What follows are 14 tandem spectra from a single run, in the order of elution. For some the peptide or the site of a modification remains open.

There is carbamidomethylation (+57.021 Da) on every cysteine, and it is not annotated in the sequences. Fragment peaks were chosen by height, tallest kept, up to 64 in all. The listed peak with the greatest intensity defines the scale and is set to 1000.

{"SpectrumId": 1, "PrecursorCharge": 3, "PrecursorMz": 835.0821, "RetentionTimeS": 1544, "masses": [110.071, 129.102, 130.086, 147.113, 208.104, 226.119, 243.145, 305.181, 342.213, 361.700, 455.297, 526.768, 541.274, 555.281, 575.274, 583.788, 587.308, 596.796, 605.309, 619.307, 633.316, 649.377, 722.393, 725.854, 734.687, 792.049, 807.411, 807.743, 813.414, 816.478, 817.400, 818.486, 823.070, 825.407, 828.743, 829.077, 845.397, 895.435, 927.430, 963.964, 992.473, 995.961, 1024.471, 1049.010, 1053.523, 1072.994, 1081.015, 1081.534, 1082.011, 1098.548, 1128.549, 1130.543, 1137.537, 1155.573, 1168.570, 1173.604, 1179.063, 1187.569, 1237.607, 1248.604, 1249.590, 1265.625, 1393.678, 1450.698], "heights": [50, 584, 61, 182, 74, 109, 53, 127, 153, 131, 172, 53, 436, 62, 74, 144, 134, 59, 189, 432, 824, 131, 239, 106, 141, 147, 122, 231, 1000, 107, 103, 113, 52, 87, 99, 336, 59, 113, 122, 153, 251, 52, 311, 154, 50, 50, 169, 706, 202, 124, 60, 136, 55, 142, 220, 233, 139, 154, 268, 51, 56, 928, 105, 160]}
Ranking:
* KNVLGHM(+15.99)QQGGAPSPFDRNFGTK picked at isotope +1 (99%)
Peak assignments:
mz,ion
110.071,H immonium
129.102,y1-H2O
130.086,y1-NH3
147.113,y1
226.119,b2-NH3
243.145,b2
305.181,y3
342.213,b3
361.700,y6++
455.297,b4
526.768,b9++
541.274,y9++
555.281,b10++
575.274,b11-NH3++
583.788,b11++
619.307,b12++
633.316,y11++
649.377,b6
722.393,y6
725.854,y14++
792.049,y22+++
813.414,parent-CH4SO+++
828.743,parent-H2O+++
829.077,parent-NH3+++
845.397,y16-NH3++
895.435,y17-CH4SO++
927.430,y17++
963.964,y18-CH4SO++
992.473,y19-CH4SO++
995.961,y18++
1024.471,y19++
1049.010,y20-CH4SO++
1081.015,y20++
1081.534,y9
1098.548,y21-CH4SO++
1130.543,y21++
1155.573,y22-CH4SO++
1168.570,y10
1173.604,b12-CH4SO
1179.063,y22-NH3++
1187.569,y22++
1237.607,b12
1248.604,y11-NH3
1265.625,y11
1393.678,y13
1450.698,y14

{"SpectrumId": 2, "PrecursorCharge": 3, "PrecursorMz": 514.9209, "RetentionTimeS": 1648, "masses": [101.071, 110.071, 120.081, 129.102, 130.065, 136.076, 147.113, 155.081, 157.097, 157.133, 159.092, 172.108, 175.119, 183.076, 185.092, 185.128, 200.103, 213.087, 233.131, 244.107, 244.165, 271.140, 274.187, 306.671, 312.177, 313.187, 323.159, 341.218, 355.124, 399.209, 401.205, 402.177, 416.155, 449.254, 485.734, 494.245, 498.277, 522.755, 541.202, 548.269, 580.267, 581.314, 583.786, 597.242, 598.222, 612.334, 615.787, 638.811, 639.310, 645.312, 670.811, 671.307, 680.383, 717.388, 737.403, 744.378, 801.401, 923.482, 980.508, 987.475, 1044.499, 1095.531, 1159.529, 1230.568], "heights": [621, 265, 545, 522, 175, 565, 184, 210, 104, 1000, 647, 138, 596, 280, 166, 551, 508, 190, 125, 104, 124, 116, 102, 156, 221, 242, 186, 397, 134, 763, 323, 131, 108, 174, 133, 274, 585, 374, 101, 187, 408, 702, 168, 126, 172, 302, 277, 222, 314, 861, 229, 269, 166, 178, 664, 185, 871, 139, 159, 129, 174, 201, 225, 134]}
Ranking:
* LAQAN(+0.98)GWGVM(+15.99)VSHR (99%)
Peak assignments:
mz,ion
101.071,Q immonium
110.071,H immonium
129.102,int(GV-CO)
157.097,int(GV)
157.133,a2
159.092,W immonium
172.108,int(AQ-CO)
175.119,y1
185.128,b2
200.103,int(AQ)
244.107,int(GW)
271.140,int(AQA)
312.177,y2
313.187,b3
323.159,y5++
399.209,y3
401.205,y7++
416.155,int(N(+0.98)GWG)
485.734,y8-NH3++
494.245,y8++
498.277,y4
522.755,y9++
548.269,y10-CH4SO++
580.267,y10++
581.314,y5-CH4SO
583.786,y11-CH4SO++
615.787,y11++
645.312,y5
670.811,y12-H2O++
671.307,y12-NH3++
680.383,y6-CH4SO
737.403,y7-CH4SO
744.378,y6
801.401,y7
923.482,y8-CH4SO
980.508,y9-CH4SO
987.475,y8
1044.499,y9
1095.531,y10-CH4SO
1159.529,y10
1230.568,y11

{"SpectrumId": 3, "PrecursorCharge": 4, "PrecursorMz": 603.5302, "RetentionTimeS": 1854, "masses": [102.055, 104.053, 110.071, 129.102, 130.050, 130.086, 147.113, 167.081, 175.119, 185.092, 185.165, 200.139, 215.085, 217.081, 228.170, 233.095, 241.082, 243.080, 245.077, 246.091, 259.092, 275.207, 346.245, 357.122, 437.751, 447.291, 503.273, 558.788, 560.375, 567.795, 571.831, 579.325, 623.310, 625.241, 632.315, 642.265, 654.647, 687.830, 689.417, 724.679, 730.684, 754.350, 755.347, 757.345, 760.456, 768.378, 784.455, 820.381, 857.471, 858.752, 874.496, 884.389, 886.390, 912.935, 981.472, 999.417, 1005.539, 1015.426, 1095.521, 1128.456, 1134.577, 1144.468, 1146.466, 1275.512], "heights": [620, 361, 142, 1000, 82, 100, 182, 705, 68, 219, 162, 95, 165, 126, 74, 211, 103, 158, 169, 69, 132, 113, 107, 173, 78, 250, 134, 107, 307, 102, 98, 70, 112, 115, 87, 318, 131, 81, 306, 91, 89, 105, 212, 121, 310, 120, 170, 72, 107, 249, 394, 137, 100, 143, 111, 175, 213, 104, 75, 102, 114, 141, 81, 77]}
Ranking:
* EMNERLEDEEEMNAELTAKK picked at isotope +2 (99%)
Peak assignments:
mz,ion
102.055,a1
104.053,M immonium
129.102,y1-H2O
130.086,y1-NH3
147.113,y1
200.139,int(AK)
217.081,int(ED-CO)
233.095,a2
241.082,int(EE-H2O)
243.080,b2-H2O
245.077,int(ED)
246.091,int(MN)
259.092,int(EE)
275.207,y2
346.245,y3
357.122,b3-H2O
437.751,y8++
447.291,y4
503.273,y9++
558.788,y10-H2O++
560.375,y5
567.795,y10++
623.310,y11-H2O++
632.315,y11++
642.265,b5-H2O
687.830,y12-H2O++
689.417,y6
754.350,y13++
755.347,b6-H2O
760.456,y7
857.471,y8-NH3
874.496,y8
884.389,b7-H2O
999.417,b8-H2O
1005.539,y9
1128.456,b9-H2O
1134.577,y10
1146.466,b9
1275.512,b10

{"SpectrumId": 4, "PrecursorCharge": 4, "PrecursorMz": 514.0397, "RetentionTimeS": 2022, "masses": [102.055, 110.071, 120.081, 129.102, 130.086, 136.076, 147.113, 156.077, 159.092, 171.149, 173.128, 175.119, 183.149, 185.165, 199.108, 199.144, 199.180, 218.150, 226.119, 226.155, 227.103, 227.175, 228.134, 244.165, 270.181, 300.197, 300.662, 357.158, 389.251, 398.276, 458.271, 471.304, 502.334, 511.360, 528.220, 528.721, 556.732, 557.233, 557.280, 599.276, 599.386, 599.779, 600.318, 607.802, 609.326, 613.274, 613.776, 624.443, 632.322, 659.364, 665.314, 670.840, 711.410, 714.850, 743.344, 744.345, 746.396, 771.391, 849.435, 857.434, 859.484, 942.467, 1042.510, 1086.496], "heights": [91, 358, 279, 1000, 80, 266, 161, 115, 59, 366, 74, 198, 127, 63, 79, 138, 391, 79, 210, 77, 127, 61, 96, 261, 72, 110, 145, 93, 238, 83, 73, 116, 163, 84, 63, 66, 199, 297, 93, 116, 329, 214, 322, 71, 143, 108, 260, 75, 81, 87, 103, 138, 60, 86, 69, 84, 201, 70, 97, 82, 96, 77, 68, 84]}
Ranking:
* LIKGVIVDKDFSHPQMPK picked at isotope +1 (99%)
Peak assignments:
mz,ion
110.071,H immonium
120.081,F immonium
129.102,y1-H2O
130.086,y1-NH3
147.113,y1
199.180,a2
226.155,y2-H2O
227.175,b2
244.165,y2
270.181,int(GVI)
300.662,y5++
357.158,int(PQM)
398.276,int(IKGV)
511.360,b5
600.318,y5
607.802,y10++
609.326,y16+++
624.443,b6
665.314,y11++
714.850,y12++
771.391,y13++
849.435,y15++
1086.496,y9

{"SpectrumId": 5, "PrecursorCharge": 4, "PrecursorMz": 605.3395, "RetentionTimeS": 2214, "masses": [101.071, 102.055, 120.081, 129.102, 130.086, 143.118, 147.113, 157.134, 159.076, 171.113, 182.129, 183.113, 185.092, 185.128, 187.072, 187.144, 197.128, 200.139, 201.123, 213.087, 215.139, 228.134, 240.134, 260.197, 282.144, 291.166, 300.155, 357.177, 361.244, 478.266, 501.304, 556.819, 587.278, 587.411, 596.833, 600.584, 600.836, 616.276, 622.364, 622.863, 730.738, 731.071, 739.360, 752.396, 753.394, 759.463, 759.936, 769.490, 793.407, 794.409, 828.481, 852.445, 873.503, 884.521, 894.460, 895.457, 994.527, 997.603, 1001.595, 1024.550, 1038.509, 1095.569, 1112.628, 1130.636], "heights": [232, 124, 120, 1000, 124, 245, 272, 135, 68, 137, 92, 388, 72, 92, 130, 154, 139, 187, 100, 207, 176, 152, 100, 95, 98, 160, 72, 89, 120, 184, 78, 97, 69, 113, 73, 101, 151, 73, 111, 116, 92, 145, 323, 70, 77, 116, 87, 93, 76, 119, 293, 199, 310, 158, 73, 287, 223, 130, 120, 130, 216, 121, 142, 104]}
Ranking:
* QVASM(+15.99)TKPTTIIEKNGDILTLK picked at isotope +1 (99%)
Peak assignments:
mz,ion
101.071,a1
102.055,E immonium
129.102,y1-H2O
130.086,y1-NH3
147.113,y1
200.139,a2
228.134,b2
260.197,y2
282.144,b3-NH3
300.155,int(PTT)
361.244,y3
501.304,y9++
556.819,y10-H2O++
587.411,y5
600.584,parent-H2O++++
600.836,parent-NH3++++
616.276,b6-H2O
622.364,y11++
622.863,y11++ iso1
730.738,y20+++
731.071,y20+++ iso1
759.463,y7
828.481,y15++
873.503,y8
1001.595,y9
1112.628,y10-H2O
1130.636,y10

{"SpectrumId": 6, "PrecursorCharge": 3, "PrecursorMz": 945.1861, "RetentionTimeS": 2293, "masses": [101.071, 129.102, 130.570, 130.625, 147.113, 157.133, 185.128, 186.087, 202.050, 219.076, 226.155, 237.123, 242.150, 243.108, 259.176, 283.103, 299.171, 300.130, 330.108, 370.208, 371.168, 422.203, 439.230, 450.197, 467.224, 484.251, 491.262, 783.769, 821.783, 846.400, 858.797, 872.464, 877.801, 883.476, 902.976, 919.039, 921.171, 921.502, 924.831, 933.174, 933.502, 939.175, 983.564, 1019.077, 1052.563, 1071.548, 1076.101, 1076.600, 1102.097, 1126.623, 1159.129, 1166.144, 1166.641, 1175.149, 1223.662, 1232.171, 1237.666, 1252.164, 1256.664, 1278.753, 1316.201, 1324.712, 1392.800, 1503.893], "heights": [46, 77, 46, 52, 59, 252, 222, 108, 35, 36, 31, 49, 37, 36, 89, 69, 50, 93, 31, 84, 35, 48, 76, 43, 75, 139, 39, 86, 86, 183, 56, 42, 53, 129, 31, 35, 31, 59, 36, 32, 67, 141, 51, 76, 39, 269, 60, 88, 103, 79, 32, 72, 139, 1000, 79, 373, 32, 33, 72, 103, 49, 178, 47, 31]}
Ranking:
* ALGQNPTNAEVLRVLGKPKPEEMNVK picked at isotope +1 (99%)
Peak assignments:
mz,ion
101.071,Q immonium
129.102,y1-H2O
147.113,y1
157.133,a2
185.128,b2
186.087,int(GQ)
226.155,int(KP)
242.150,b3
243.108,int(QN)
299.171,int(LGQ)
300.130,int(GQN)
370.208,b4
467.224,b5-NH3
484.251,b5
491.262,y4
846.400,y7
883.476,y24+++
919.039,y16++
921.171,y25+++
921.502,y25+++ iso1
939.175,parent-NH3+++
983.564,y17++
1019.077,y18++
1071.548,y9
1076.101,y19++
1076.600,y19++ iso1
1126.623,y20++
1166.144,y21-H2O++
1166.641,y21-NH3++
1175.149,y21++
1223.662,y22-NH3++
1232.171,y22++
1256.664,y11
1316.201,y24-NH3++
1324.712,y24++

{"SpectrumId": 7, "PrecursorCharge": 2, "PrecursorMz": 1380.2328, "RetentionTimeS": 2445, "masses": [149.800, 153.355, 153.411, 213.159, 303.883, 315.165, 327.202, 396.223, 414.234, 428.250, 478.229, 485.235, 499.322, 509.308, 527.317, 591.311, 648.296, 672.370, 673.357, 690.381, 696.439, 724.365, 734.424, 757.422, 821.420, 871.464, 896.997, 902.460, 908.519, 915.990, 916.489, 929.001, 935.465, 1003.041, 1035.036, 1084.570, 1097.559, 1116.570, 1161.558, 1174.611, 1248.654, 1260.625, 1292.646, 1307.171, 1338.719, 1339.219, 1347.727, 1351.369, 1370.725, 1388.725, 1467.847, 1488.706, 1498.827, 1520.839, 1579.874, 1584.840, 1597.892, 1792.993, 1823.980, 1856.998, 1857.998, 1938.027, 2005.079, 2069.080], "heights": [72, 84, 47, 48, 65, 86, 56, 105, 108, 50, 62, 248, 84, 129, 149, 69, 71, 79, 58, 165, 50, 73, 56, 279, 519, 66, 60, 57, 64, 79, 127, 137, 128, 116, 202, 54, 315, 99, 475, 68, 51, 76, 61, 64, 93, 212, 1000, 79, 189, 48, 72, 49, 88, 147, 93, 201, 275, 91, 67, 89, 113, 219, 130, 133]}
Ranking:
* LVNSLYPDGSKPVKVPENPPSM(+15.99)VFK picked at isotope +1 (95%)
Peak assignments:
mz,ion
213.159,b2
315.165,int(NSL)
327.202,b3
396.223,b4-H2O
414.234,b4
478.229,int(NSLY)
485.235,int(PDGSK)
499.322,a5
509.308,b5-H2O
527.317,b5
672.370,b6-H2O
673.357,b6-NH3
690.381,b6
724.365,y6
757.422,y7-CH4SO
821.420,y7
871.464,y8-CH4SO
896.997,y17-CH4SO++
902.460,b8
929.001,y17++
935.465,y8
1003.041,y19-CH4SO++
1035.036,y19++
1084.570,y20-CH4SO++
1097.559,y10-CH4SO
1116.570,y20++
1161.558,y10
1174.611,b11
1260.625,y11
1347.727,parent-CH4SO++
1370.725,b13
1388.725,y12
1498.827,b14
1520.839,y14-CH4SO
1579.874,b15-H2O
1584.840,y14
1597.892,b15
1792.993,y17-CH4SO
1823.980,b17
1856.998,y17
1857.998,y17 iso1
1938.027,b18
2005.079,y19-CH4SO
2069.080,y19

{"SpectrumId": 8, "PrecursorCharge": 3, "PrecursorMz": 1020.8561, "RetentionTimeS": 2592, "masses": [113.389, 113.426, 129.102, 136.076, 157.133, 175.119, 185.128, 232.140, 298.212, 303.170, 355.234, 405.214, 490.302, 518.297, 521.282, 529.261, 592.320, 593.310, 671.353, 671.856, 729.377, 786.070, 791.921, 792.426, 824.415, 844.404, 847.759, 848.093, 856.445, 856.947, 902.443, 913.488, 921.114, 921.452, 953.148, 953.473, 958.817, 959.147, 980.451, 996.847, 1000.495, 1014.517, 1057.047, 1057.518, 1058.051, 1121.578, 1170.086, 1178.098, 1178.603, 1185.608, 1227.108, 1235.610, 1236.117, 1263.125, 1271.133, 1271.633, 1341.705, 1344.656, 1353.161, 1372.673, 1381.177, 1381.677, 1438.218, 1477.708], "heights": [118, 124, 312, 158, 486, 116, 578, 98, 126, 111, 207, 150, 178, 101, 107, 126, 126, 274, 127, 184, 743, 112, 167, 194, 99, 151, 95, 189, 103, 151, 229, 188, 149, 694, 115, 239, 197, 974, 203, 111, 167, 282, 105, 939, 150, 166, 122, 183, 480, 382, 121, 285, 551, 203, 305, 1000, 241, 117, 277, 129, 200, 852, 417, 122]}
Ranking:
* ALLGYADNQ(+0.98)CKLELQGVKGGVDHAAAFGR picked at isotope +1 (55%)
* ALLGYADN(+0.98)QCKLELQGVKGGVDHAAAFGR picked at isotope +1 (25%)
* ALLGYADNQCKLELQGVKGGVDHAAAFGR picked at isotope +2 (5%)
The 1 Da shift has two readings: isotope or deamidation.
Peak assignments under the best match:
mz,ion
136.076,Y immonium
157.133,a2
175.119,y1
185.128,b2
232.140,y2
298.212,b3
355.234,b4
405.214,int(LGYA)
490.302,a5
518.297,b5
521.282,y5
529.261,y11++
592.320,y6
593.310,y12++
671.353,y14++
671.856,y14++ iso1
729.377,y7
791.921,y16++
792.426,y16++ iso1
844.404,y8
856.445,y17++
856.947,y17++ iso1
921.452,y26+++
959.147,y27+++
1000.495,y10
1014.517,parent-H2O+++
1057.047,y20++
1057.518,y11
1121.578,y21++
1170.086,y22-NH3++
1178.603,y22++
1185.608,y12
1227.108,y23-H2O++
1236.117,y23++
1263.125,y24-NH3++
1271.633,y24++
1341.705,y14
1344.656,y25-NH3++
1353.161,y25++
1372.673,y26-H2O++
1381.677,y26++
1438.218,y27++
1477.708,b13

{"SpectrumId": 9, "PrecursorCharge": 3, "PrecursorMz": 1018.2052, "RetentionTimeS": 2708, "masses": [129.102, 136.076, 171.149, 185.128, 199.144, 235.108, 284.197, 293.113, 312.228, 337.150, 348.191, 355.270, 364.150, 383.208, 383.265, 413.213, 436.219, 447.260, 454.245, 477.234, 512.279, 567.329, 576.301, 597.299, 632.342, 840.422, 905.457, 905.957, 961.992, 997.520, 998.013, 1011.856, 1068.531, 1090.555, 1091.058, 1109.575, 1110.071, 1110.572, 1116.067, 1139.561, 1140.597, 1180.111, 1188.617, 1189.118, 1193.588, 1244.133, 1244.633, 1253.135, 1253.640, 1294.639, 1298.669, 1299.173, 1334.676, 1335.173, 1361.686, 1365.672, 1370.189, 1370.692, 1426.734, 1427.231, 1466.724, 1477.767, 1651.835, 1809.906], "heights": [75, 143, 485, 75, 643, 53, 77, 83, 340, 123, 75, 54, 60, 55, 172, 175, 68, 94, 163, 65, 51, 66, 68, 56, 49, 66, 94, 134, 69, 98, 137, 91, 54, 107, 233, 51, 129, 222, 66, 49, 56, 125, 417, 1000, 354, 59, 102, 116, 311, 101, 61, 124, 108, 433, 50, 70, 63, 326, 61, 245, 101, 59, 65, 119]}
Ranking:
* VVLAYEPVWAIGTGKTATPQQAQEVHEK picked at isotope +2 (99%)
Peak assignments:
mz,ion
129.102,y1-H2O
136.076,Y immonium
171.149,a2
185.128,int(LA)
199.144,b2
235.108,int(AY)
284.197,int(VLA)
293.113,int(YE)
312.228,b3
348.191,int(LAY)
355.270,a4
364.150,int(AYE)
383.208,int(PVW)
383.265,b4
413.213,y3
447.260,int(VLAY)
454.245,int(PVWA)
477.234,int(LAYE)
512.279,y4
567.329,int(PVWAI)
597.299,y10++
840.422,y7
905.457,y17++
905.957,y17++ iso1
961.992,y18++
997.520,y19++
998.013,y19++ iso1
1011.856,parent-NH3+++
1090.555,y20++
1091.058,y20++ iso1
1180.111,y22-NH3++
1188.617,y22++
1189.118,y22++ iso1
1193.588,y10
1244.133,y23-H2O++
1244.633,y23-NH3++
1253.135,y23++
1253.640,y23++ iso1
1294.639,y11
1334.676,y24++
1335.173,y24++ iso1
1361.686,y25-NH3++
1365.672,y12
1370.189,y25++
1370.692,y25++ iso1
1426.734,y26++
1427.231,y26++ iso1
1466.724,y13
1651.835,y15
1809.906,y17

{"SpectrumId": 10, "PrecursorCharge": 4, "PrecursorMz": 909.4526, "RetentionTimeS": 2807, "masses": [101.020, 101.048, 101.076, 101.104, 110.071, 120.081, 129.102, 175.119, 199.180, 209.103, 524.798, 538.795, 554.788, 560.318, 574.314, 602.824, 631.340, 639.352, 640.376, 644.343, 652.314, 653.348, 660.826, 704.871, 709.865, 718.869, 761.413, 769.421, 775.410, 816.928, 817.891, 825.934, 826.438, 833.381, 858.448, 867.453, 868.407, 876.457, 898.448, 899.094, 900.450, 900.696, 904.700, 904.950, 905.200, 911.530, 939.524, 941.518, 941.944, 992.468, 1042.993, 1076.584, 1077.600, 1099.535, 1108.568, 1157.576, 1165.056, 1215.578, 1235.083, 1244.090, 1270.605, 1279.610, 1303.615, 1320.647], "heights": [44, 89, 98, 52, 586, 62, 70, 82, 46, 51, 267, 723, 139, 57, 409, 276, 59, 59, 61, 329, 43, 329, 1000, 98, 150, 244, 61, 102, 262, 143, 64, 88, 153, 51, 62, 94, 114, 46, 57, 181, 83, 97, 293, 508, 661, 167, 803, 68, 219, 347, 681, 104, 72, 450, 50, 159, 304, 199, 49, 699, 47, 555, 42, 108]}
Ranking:
* IIRQEEGLHAGTMLTTFTAQDPDRYMQQNIR picked at isotope +1 (99%)
Peak assignments:
mz,ion
110.071,H immonium
120.081,F immonium
175.119,y1
199.180,a2
209.103,int(HA)
538.795,b9++
554.788,y8++
574.314,b10++
602.824,b11++
640.376,b5
644.343,b12-H2O++
652.314,y10-NH3++
653.348,b12++
660.826,y10++
709.865,b13-H2O++
718.869,b13++
769.421,b6
775.410,b14++
816.928,b15-H2O++
817.891,y13++
825.934,b15++
826.438,b7
867.453,b16-H2O++
868.407,y14++
876.457,b16++
899.094,y23+++
904.700,parent-H2O++++
904.950,parent-NH3++++
905.200,parent-NH3++++ iso1
911.530,a8
939.524,b8
941.944,y15++
992.468,y16++
1042.993,y17++
1076.584,b9
1099.535,y18++
1108.568,y8
1157.576,b21++
1165.056,y19++
1215.578,y20++
1235.083,y21-H2O++
1244.090,y21++
1270.605,y22-H2O++
1279.610,y22++
1303.615,y10-NH3
1320.647,y10

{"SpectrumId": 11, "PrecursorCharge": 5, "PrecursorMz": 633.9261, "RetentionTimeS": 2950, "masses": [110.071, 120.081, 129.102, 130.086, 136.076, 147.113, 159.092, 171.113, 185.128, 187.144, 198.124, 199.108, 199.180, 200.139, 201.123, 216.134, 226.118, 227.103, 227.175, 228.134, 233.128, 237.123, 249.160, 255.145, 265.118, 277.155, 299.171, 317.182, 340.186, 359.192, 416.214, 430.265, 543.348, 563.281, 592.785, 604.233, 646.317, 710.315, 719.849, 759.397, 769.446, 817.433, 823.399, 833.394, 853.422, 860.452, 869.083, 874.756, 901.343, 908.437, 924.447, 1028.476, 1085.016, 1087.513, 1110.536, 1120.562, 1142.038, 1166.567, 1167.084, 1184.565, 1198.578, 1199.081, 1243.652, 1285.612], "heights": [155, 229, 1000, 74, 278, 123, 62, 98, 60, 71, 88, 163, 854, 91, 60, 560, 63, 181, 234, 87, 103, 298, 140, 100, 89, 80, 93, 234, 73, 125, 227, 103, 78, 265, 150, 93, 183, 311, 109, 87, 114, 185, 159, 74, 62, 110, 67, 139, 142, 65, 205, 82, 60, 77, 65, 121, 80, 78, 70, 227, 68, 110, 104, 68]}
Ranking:
* LLSKTPELNLDQFHDKTPYTIM(+15.99)FGPDK picked at isotope +1 (99%)
Peak assignments:
mz,ion
110.071,H immonium
120.081,F immonium
129.102,y1-H2O
130.086,y1-NH3
136.076,Y immonium
147.113,y1
171.113,int(TP-CO)
198.124,int(SK-H2O)
199.108,int(TP)
199.180,a2
200.139,int(LN-CO)
201.123,int(LS)
216.134,int(SK)
227.103,int(PE)
227.175,b2
228.134,int(LN)
237.123,int(YT-CO)
265.118,int(YT)
299.171,int(SKT-H2O)
317.182,int(SKT)
340.186,int(PEL)
359.192,y3
416.214,y4
430.265,int(LSKT)
543.348,b5
563.281,y5
592.785,y10++
646.317,y6-CH4SO
710.315,y6
759.397,y7-CH4SO
769.446,b7
823.399,y7
833.394,y14++
860.452,y8-CH4SO
874.756,y22+++
908.437,y23+++
924.447,y8
1028.476,y17++
1085.016,y18++
1087.513,y9
1120.562,y10-CH4SO
1142.038,y19++
1184.565,y10
1198.578,y20++
1199.081,y20++ iso1
1285.612,y11

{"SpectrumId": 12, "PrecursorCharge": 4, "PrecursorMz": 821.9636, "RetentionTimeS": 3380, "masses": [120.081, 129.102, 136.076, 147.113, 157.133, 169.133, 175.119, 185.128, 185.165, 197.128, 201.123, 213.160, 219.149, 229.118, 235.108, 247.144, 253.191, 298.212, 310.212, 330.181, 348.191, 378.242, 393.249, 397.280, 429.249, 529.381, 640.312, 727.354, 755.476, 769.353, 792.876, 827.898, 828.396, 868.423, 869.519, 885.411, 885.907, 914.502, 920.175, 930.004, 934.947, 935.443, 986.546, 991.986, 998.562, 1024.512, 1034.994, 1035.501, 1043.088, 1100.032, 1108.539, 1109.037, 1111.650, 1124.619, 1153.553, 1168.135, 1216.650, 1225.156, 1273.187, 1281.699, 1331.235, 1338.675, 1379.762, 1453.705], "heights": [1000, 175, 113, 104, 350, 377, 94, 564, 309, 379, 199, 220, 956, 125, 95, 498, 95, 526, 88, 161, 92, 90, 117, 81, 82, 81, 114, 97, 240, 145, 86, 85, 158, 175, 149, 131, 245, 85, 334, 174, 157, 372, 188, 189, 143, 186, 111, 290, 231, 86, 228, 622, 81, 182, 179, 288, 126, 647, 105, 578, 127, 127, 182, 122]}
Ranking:
* ALLVEPVINSYLLAERDLYLENPEIKIR picked at isotope +1 (99%)
Peak assignments:
mz,ion
136.076,Y immonium
157.133,a2
175.119,y1
185.128,b2
298.212,b3
310.212,int(PVI)
378.242,y6++
397.280,b4
529.381,y4
755.476,y6
869.519,y7
920.175,y23+++
930.004,y15++
986.546,y16++
998.562,y8
1043.088,y17++
1111.650,y9
1124.619,y18++
1168.135,y19++
1216.650,y20-NH3++
1225.156,y20++
1273.187,y21-NH3++
1281.699,y21++
1331.235,y22++
1379.762,y23++

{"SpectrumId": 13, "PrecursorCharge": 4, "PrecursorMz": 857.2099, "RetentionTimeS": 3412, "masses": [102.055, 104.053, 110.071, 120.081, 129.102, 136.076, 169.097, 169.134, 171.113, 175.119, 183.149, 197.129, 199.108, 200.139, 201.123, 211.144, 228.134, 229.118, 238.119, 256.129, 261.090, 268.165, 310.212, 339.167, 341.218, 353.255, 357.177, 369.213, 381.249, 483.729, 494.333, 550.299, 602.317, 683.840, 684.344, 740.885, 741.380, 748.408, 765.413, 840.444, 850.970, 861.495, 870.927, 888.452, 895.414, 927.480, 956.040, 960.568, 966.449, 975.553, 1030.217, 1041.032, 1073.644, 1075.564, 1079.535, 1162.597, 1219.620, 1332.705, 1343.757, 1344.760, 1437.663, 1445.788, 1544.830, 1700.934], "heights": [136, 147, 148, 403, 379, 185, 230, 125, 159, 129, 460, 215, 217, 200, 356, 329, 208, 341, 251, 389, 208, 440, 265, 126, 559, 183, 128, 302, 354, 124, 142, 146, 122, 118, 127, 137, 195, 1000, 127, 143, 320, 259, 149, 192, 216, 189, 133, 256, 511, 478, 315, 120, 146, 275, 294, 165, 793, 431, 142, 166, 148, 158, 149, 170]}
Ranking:
* GIVKHLEGMSDQAIMELNLPTGIPIVYELNK picked at isotope +3 (50%)
* GIVKHLEGMSDQ(+0.98)AIMELNLPTGIPIVYELNK picked at isotope +2 (5%)
The 1 Da shift has two readings: isotope or deamidation.
Peak assignments under the best match:
mz,ion
102.055,E immonium
104.053,M immonium
110.071,H immonium
129.102,y1-H2O
136.076,Y immonium
171.113,b2
381.249,b4-NH3
683.840,b13++
684.344,b13++ iso1
765.413,y6
975.553,y8
1343.757,y12
1344.760,y12 iso1

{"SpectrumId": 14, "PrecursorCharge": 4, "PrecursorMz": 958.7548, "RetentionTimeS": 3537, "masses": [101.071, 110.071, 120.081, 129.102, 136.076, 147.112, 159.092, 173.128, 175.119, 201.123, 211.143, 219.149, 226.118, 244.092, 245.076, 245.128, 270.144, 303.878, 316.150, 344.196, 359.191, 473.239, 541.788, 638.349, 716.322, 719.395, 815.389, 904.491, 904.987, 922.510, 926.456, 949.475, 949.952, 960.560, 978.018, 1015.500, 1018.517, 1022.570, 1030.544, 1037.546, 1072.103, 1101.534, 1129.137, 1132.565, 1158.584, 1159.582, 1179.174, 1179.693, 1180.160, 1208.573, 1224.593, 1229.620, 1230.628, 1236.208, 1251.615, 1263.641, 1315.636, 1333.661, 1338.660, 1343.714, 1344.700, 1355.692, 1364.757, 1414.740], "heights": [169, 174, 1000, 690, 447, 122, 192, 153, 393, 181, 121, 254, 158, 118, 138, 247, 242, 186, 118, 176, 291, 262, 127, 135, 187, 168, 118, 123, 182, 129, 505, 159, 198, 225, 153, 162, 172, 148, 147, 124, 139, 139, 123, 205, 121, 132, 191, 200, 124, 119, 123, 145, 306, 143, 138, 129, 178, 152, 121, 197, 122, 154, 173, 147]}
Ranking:
* LSSVTEDEDQDAALTIVTVLDKVASIVDSVQASQKR picked at isotope +1 (60%)
Peak assignments:
mz,ion
101.071,Q immonium
173.128,a2
175.119,y1
201.123,b2
270.144,b3-H2O
922.510,y17++
1018.517,y9
1022.570,y19++
1072.103,y20++
1179.174,y22++

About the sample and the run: In terms of species, the sample is from Homo sapiens. Sample details: material: right atrium biopsy; clinical group: mitral valve regurgitation; fraction: 5. Proteolysis: trypsin. Which instrument and fragmentation? Q Exactive and HCD.